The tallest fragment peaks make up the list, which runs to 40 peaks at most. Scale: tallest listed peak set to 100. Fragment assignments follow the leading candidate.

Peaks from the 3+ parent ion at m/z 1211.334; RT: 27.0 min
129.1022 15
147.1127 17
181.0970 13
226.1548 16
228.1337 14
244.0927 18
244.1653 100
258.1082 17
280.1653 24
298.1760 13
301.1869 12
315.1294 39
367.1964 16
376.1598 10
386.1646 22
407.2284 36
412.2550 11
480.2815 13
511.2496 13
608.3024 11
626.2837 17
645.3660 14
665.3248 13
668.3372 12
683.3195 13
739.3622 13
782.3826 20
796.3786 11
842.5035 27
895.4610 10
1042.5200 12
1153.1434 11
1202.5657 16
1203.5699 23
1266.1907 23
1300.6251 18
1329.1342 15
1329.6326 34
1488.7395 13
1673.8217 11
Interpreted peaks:
mz,ion
129.1022,y1-H2O+
147.1127,y1+
412.2550,b4+
842.5035,y7+
1153.1434,y21++
1266.1907,y23++
Sequences that fit:
- ALVQVSYAIGVPEPLSVFVDTYGTGLIPDKEILK, tentative, 60%
Neutral mass: 3630.980 Da

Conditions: This one is from Arabidopsis thaliana. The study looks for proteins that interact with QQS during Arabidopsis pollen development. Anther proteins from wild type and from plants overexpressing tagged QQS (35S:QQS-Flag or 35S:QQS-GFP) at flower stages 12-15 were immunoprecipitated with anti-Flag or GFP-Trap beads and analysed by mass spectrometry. Conditions of this sample: material: anthers; time: flower stage 12-15; extract: immunoprecipitate. Proteins were cut into peptides with trypsin. Instrument: LTQ, HCD.